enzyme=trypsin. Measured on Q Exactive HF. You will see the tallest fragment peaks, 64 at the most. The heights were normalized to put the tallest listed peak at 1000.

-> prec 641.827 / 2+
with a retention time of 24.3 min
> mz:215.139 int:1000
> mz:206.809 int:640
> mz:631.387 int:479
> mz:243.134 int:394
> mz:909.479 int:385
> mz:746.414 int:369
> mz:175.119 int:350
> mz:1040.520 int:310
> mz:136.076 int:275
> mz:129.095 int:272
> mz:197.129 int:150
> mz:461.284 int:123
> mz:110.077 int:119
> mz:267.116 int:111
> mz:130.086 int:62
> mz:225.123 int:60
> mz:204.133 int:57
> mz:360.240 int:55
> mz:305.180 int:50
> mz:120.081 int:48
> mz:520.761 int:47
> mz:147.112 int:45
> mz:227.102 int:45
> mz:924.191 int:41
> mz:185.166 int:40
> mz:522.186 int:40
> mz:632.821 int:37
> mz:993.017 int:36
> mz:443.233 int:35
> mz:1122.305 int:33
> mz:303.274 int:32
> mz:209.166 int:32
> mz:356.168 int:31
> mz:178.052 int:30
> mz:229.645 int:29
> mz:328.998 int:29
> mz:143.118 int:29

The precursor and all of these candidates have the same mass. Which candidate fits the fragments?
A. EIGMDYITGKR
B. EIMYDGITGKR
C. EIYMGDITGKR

Choice B (EIMYDGITGKR).

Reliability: 99%
Labelled peaks:
| m/z | ion |
|---|---|
| 175.119 | y1 |
| 360.240 | y3 |
| 461.284 | y4 |
| 631.387 | y6 |
| 746.414 | y7 |
| 909.479 | y8 |
| 1040.520 | y9 |
| 520.761 | y9^2+ |
| 243.134 | b2 |
| 225.123 | b2-18 |
| 356.168 | b3-18 |
| 215.139 | a2 |
| 632.821 | parent-18^2+ |
| 136.076 | imm Y |